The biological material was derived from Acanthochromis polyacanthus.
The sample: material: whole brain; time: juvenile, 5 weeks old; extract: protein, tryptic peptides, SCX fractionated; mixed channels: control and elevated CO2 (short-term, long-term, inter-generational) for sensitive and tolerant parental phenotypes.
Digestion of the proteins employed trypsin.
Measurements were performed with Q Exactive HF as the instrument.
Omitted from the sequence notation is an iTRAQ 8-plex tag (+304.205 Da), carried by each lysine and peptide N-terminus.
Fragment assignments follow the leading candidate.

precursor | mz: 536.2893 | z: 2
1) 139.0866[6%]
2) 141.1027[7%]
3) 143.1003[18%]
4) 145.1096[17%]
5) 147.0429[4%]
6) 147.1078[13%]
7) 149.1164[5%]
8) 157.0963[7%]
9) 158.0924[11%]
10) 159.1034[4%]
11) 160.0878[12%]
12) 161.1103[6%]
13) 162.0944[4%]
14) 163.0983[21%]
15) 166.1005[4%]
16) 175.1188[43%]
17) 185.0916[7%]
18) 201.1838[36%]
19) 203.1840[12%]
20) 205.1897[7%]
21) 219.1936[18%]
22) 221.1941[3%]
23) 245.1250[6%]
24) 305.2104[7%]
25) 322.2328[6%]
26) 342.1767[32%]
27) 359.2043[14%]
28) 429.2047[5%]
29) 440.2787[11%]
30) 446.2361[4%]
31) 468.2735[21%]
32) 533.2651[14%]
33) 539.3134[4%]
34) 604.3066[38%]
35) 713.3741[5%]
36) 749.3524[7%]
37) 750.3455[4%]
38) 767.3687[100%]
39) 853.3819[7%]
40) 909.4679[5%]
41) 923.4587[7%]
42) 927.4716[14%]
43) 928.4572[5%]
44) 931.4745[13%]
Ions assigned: 175.1188 -> y_1, 359.2043 -> y_3, 446.2361 -> y_4, 533.2651 -> y_5, 604.3066 -> y_6, 468.2735 -> b_1, 539.3134 -> b_2, 713.3741 -> b_4, 158.0924 -> y_1-NH3, 245.1250 -> y_2-NH3, 342.1767 -> y_3-NH3, 429.2047 -> y_4-NH3, 440.2787 -> a_1, 305.2104 -> whole tag
Peptide: YASSPSR, 99%
Source protein: Internexin neuronal intermediate filament protein, alpha b (A0A3Q1F529) | Residues: 23-29 | Neutral mass: 1070.564 Da